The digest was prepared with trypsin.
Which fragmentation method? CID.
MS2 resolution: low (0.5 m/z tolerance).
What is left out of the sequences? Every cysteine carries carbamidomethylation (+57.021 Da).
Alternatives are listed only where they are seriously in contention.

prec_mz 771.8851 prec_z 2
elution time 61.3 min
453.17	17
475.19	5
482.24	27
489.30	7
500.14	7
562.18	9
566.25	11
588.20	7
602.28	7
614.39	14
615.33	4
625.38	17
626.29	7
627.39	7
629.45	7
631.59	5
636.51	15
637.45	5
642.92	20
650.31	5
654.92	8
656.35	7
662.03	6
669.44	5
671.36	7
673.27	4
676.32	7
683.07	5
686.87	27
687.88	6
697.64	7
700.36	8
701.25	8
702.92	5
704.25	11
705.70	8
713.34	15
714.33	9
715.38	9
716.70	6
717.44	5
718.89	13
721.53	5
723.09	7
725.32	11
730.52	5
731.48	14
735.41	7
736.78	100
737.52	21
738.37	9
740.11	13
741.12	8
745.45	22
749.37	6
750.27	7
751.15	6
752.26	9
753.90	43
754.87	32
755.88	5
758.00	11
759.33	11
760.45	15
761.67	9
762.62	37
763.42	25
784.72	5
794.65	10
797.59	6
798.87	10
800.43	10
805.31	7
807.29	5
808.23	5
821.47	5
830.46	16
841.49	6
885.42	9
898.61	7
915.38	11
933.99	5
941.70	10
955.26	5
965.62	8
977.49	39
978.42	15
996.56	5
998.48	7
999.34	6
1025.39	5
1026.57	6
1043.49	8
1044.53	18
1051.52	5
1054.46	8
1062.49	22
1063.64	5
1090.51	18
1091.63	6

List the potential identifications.
[Acetyl]-TDGHLFNNISLGGR
Posterior probability: 0.99

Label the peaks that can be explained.
ion	m/z
y5	489.30
y6	602.28
y8	830.46
y9	977.49
y10	1090.51
y11^2	614.39
y12^2	642.92
y13^2	700.36
b4	453.17
b5	566.25
b6	713.34
b9	1054.46
precursor-H2O^2	762.62
y9 13C	978.42
y10 13C	1091.63

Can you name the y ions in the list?
y5, y6, y8, y9, y10, y11, y12 and y13.

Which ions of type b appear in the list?
b4, b5, b6 and b9.

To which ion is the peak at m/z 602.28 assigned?
That peak, m/z 602.28, is y6: the last 6 residues (ISLGGR), charge 1+.

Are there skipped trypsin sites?
Zero missed sites.